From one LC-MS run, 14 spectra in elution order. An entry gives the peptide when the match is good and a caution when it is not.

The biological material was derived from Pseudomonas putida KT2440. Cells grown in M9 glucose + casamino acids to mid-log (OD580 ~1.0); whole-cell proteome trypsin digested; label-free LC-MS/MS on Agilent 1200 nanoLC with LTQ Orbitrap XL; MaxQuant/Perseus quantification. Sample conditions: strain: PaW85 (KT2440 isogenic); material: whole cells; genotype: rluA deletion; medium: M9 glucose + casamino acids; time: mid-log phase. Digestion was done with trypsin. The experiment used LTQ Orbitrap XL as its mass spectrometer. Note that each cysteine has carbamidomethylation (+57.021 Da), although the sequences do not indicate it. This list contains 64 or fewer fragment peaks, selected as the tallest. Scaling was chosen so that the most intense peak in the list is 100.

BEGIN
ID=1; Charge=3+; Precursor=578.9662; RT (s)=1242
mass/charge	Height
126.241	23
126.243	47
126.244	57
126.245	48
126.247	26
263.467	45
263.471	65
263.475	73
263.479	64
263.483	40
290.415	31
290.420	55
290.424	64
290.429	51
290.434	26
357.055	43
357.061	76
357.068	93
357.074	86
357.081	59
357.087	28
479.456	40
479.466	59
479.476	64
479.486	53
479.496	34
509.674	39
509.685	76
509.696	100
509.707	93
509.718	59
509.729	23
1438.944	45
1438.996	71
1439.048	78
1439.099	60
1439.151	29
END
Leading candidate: no reliable match
Neutral mass: 1733.877 Da

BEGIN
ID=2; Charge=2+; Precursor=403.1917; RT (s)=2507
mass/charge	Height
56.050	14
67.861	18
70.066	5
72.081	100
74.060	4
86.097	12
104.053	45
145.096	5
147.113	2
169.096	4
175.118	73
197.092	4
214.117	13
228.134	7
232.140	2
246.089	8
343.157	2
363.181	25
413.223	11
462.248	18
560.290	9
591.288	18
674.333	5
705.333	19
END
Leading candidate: unknown
Neutral mass: 804.369 Da

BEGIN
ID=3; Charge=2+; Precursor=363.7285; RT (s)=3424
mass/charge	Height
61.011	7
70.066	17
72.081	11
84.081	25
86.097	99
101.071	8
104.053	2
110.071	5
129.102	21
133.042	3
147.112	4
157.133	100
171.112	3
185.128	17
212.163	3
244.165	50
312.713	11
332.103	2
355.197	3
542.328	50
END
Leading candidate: no peptide assigned
Neutral mass: 725.442 Da

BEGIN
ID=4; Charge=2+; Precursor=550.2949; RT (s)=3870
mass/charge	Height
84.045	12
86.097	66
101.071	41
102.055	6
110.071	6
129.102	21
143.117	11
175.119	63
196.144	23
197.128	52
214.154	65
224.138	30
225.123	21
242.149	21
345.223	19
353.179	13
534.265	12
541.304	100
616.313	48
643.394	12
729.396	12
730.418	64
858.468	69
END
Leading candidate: QLELGGQQAR
Certainty: 95%
Neutral mass: 1098.575 Da
Order not shown by the fragments: Q1-L2, G5-A9
Fragment annotation: 86.097 -> imm L/I; 214.154 -> a(2); 175.119 -> y(1); 616.313 -> y(6); 101.071 -> a(1); 224.138 -> b(2)-18; 225.123 -> b(2)-17; 242.149 -> b(2); 353.179 -> b(3)-18; 84.045 -> imm E-18; 729.396 -> y(7); 102.055 -> imm E

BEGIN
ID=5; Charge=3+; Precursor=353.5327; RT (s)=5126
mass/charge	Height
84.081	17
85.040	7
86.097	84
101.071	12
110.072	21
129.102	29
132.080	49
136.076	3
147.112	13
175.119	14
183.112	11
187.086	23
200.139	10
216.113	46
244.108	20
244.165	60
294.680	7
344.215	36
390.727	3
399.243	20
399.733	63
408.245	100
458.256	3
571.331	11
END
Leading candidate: GWQVSGLRR
Certainty: 85%
Could also be: other (15%)
Organism: Pseudomonas putida
Neutral mass: 1057.576 Da
Order not shown by the fragments: G1-W2, S5-R8
Fragment annotation: 408.245 -> y(7)^2; 86.097 -> imm L/I; 399.733 -> y(7)-17^2; 216.113 -> a(2); 344.215 -> y(6)^2; 399.243 -> y(7)-18^2; 244.108 -> b(2); 175.119 -> y(1); 101.071 -> imm Q; 571.331 -> y(5)-17; 294.680 -> y(5)^2

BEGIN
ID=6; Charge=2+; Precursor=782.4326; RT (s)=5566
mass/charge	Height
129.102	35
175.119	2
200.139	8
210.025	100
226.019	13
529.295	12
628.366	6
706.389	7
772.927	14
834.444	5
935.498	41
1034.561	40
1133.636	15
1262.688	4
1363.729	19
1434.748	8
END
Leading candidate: no reliable match
Neutral mass: 1562.851 Da

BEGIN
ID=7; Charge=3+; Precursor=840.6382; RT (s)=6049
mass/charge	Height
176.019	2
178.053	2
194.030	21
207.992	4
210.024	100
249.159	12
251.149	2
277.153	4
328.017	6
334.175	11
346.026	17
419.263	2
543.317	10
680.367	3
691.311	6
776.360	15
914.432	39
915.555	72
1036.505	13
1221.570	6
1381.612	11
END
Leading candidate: not identified
Neutral mass: 2518.893 Da

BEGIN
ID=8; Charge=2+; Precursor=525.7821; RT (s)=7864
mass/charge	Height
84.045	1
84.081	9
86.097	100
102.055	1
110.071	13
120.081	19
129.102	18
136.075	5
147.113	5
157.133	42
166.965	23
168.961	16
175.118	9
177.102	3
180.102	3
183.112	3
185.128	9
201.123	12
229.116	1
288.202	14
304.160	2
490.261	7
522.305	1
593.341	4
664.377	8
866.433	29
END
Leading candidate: unassigned
Neutral mass: 1049.550 Da

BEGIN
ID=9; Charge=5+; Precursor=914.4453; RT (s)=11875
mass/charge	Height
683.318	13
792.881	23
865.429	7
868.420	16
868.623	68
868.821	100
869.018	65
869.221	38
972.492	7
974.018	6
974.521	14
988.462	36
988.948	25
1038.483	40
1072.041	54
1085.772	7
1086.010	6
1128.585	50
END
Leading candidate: not identified
Neutral mass: 4567.190 Da

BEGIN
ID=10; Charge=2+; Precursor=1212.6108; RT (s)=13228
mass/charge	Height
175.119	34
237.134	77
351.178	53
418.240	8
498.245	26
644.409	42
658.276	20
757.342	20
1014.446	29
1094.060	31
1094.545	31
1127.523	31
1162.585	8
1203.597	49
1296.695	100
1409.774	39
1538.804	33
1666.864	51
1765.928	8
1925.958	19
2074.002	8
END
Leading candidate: none found
Neutral mass: 2423.207 Da

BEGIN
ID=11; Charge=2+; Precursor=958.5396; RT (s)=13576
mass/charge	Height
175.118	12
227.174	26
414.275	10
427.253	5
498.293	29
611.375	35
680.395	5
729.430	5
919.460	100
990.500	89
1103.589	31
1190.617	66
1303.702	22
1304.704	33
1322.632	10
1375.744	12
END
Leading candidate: unknown
Neutral mass: 1915.065 Da

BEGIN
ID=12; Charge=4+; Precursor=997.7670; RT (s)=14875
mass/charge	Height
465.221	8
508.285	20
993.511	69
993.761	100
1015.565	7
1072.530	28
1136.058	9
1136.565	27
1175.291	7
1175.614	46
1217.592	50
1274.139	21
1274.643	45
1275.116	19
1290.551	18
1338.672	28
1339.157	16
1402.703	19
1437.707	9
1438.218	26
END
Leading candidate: QAHQPVILGAVAQQLYQAMSLRGEGGKDFSAIVEGYR
Certainty: 60%
Could also be: other (40%)
Neutral mass: 3987.039 Da
Fragment annotation: 993.761 -> p-17^4 M+1; 993.511 -> p-17^4; 1217.592 -> y(22)^2; 1274.643 -> y(23)^2 M+1; 1438.218 -> y(26)^2 M+1; 1274.139 -> y(23)^2; 508.285 -> b(10)^2; 1437.707 -> y(26)^2; 1136.058 -> y(21)^2; 465.221 -> b(4); 1175.291 -> y(33)^3; 1015.565 -> b(10)

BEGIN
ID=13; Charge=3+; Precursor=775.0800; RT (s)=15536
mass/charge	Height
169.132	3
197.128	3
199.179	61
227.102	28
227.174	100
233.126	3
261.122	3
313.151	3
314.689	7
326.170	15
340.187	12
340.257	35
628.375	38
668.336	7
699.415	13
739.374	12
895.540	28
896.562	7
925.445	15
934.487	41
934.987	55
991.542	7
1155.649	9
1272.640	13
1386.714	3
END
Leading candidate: unknown
Neutral mass: 2322.218 Da

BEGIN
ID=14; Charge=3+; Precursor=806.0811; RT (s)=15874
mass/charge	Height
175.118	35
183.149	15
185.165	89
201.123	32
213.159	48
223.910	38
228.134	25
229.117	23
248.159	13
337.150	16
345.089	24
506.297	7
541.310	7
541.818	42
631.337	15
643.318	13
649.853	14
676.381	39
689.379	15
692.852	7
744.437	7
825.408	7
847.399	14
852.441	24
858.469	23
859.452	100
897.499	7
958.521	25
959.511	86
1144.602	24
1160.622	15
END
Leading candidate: unassigned
Neutral mass: 2415.221 Da